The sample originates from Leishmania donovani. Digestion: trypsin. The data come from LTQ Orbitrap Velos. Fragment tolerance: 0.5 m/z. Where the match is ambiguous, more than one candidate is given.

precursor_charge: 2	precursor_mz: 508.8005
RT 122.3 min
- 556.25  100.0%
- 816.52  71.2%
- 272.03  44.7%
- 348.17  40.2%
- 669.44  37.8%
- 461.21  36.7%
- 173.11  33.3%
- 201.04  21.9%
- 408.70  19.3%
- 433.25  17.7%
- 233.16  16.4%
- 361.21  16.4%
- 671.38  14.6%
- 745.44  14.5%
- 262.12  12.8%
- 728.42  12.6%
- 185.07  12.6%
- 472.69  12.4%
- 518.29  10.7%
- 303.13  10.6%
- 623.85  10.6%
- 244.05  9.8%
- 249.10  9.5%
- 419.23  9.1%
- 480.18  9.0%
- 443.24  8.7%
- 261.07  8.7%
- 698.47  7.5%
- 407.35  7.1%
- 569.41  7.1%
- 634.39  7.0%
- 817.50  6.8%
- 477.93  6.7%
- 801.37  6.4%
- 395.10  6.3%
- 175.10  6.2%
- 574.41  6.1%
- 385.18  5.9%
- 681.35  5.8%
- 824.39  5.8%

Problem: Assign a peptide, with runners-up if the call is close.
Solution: SIFIGNLPR
Confidence: 99%

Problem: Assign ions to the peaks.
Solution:
173.11  a2
175.10  y1
201.04  b2
272.03  y2
348.17  b3
385.18  y3
408.70  y7²⁺
433.25  a4
443.24  b4-H2O
461.21  b4
518.29  b5
556.25  y5
669.44  y6
728.42  b7-NH3
745.44  b7
816.52  y7
817.50  y7 M+1
824.39  b8-H2O

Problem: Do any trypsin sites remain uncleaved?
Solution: No missed cleavages.